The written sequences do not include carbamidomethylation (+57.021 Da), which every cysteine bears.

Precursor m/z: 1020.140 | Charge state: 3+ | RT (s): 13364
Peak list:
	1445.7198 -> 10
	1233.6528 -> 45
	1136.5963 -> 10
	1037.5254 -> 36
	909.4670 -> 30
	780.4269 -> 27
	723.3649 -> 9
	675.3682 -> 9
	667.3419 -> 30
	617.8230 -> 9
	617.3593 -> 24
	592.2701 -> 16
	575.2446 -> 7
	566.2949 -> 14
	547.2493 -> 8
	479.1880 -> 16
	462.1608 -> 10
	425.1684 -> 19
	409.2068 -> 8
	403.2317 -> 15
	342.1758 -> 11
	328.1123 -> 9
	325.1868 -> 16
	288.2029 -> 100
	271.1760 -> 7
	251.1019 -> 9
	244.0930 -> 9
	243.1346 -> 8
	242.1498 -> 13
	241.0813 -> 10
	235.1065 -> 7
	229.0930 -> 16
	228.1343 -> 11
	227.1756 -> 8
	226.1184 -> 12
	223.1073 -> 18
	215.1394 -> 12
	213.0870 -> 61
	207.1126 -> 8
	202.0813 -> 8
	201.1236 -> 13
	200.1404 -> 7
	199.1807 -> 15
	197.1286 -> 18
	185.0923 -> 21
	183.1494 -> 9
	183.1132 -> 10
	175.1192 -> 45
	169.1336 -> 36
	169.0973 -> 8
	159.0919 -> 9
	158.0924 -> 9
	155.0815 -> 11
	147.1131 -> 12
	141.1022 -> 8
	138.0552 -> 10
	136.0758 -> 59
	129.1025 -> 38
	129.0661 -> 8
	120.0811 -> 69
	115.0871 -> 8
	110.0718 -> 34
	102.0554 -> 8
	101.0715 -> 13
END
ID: SYNNIFTTSNEEPDPDPVQELTYDLR isolated at M+1
Confidence in the match: 0.90
Elemental formula: C133H197N33O50 | Theoretical neutral mass: 3056.3887 Da | Intensity explained: 75% | Cleavages seen: 14 of 25
Matched peaks: 101.0715 -> imm Q | 102.0554 -> imm E | 120.0811 -> imm F | 136.0758 -> imm Y | 158.0924 -> y1-NH3 | 169.1336 -> PV-CO internal | 175.1192 -> y1 | 185.0923 -> PD-CO internal | 197.1286 -> PV internal | 200.1404 -> NI-CO internal | 202.0813 -> SN internal | 213.0870 -> PD internal | 215.1394 -> LT internal | 223.1073 -> a2 | 228.1343 -> NI internal | 229.0930 -> NN internal | 243.1346 -> EL internal | 244.0930 -> NE internal | 251.1019 -> b2 | 271.1760 -> y2-NH3 | 288.2029 -> y2 | 325.1868 -> PVQ internal | 328.1123 -> DPD internal | 342.1758 -> NNI internal | 403.2317 -> y3 | 409.2068 -> PDPV internal | 425.1684 -> PDPD internal | 462.1608 -> b4-NH3 | 479.1880 -> b4 | 566.2949 -> y4 | 575.2446 -> b5-NH3 | 592.2701 -> b5 | 667.3419 -> y5 | 723.3649 -> y12++ | 780.4269 -> y6 | 909.4670 -> y7 | 1037.5254 -> y8 | 1136.5963 -> y9 | 1233.6528 -> y10 | 1445.7198 -> y12

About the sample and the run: Taxon: Homo sapiens. Sample details: material: fibroblast cells; treatment: interleukin 1-beta; extract: nuclear protein fraction; method: data-dependent LC-MS/MS, Q Exactive, label-free. The proteins had been digested by trypsin. The experiment used HCD for fragmentation.